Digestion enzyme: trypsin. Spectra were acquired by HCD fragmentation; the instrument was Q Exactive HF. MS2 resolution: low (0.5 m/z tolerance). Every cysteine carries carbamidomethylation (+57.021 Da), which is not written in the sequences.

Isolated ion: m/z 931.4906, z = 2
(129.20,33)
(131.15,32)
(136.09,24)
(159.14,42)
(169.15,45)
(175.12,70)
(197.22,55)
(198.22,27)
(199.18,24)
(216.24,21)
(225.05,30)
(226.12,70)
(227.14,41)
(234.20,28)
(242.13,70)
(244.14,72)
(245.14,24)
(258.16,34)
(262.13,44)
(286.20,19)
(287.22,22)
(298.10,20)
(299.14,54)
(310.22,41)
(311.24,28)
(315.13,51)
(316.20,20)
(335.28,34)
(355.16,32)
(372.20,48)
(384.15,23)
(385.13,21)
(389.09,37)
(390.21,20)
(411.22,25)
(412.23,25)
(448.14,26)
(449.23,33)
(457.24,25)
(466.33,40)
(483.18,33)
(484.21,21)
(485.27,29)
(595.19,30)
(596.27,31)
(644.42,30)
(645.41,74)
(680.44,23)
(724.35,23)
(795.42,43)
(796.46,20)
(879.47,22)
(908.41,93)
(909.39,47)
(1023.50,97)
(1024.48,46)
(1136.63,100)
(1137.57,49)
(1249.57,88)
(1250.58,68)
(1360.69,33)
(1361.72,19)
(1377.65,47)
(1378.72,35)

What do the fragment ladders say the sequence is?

With m/z 931.4906 and charge 2+, the precursor has a neutral mass of 1860.967 Da.

In the y series, reading runs from the C-terminus and begins at water plus a proton (19.018):
y1 175.12: +156.10 = R
y3 466.33: +291.21 = a mass that would fit C(+57.02) + M, or K/Q + Y
y5 724.35: +258.02 = maybe E + E
y6 795.42: +71.07 = A
y7 908.41: +112.99 = L/I
y8 1023.50: +115.09 = D
y9 1136.63: +113.13 = L/I
y10 1249.57: +112.94 = L/I
y11 1377.65: +128.08 = K/Q
Whole peptide (MH+) minus the last y ion: 484.32 = a stretch of undetermined residues

From the N-terminus, the b series, with one proton (1.007) as its origin:
b2 242.13: +241.12 = a mass that would fit K/Q + L/I
b3 299.14: +57.01 = G
b4 485.27: +186.13 = W

So far the sequence reads {241.12}GW(K/Q)LLDLA{258.02}{291.21}R, with masses in place of the unread parts. L = Leu or Ile.

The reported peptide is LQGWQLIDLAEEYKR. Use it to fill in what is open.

The gap of 241.12 is LQ, calculated 241.143.
The gap of 258.02 is EE, calculated 258.085.
The gap of 291.21 is YK, calculated 291.158.
The peptide's calculated mass is 1860.973 Da.

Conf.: 0.99
Marked peaks: Imm-Y 136.09 | Imm-W 159.14 | y1 175.12 | b2-NH3 225.05 | b2 242.13 | y2-NH3 286.20 | b3 299.14 | a4 457.24 | y3 466.33 | b4 485.27 | y4 or b5-H2O 595.19 | b5-NH3 596.27 | y11-H2O++ 680.44 | y5 724.35 | y6 795.42 | y6 isotope 796.46 | y7 908.41 | y7 isotope 909.39 | y8 1023.50 | y8 isotope 1024.48 | y9 1136.63 | y9 isotope 1137.57 | y10 1249.57 | y10 isotope 1250.58 | y11 1377.65 | y11 isotope 1378.72